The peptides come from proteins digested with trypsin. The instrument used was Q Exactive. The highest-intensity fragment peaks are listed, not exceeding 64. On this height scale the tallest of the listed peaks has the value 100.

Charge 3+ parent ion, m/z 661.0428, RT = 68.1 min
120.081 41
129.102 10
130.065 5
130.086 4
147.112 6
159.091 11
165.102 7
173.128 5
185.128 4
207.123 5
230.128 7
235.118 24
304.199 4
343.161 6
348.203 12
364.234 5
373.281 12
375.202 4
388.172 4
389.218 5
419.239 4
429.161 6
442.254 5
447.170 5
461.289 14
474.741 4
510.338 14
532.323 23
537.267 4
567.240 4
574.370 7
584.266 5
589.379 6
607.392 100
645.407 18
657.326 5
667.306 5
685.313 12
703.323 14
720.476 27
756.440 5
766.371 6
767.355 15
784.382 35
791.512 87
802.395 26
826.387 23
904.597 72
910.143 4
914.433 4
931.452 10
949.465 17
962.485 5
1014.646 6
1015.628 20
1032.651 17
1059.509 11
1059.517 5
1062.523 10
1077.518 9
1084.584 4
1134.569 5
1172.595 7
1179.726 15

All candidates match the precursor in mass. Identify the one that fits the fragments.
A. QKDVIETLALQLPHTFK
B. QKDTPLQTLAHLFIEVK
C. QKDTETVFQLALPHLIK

C (QKDTETVFQLALPHLIK). Compare the matched b and y ions: 1 for A, 1 for B and 14 for C.

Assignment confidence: 0.99
Explained peaks: 120.08 b2-H2O^2 | 129.10 y1-H2O | 130.09 y1-NH3 | 147.11 y1 | 185.13 LA internal | 207.12 PH-CO internal | 235.12 PH internal | 304.20 y5^2 | 343.16 b6-H2O^2 | 348.20 LPH internal | 364.23 HLI internal | 373.28 y3 | 375.20 VFQ internal | 389.22 FQL internal | 419.24 ALPH internal | 447.17 DTET internal | 461.29 LPHL internal | 510.34 y4 | 584.27 b5-H2O | 607.39 y5 | 685.31 b6-H2O | 703.32 b6 | 720.48 y6 | 784.38 b7-H2O | 791.51 y7 | 802.40 b7 | 904.60 y8 | 931.45 b8-H2O | 949.47 b8 | 1015.63 y9-NH3 | 1032.65 y9 | 1059.51 b9-H2O | 1077.52 b9 | 1172.60 b10-H2O | 1179.73 y10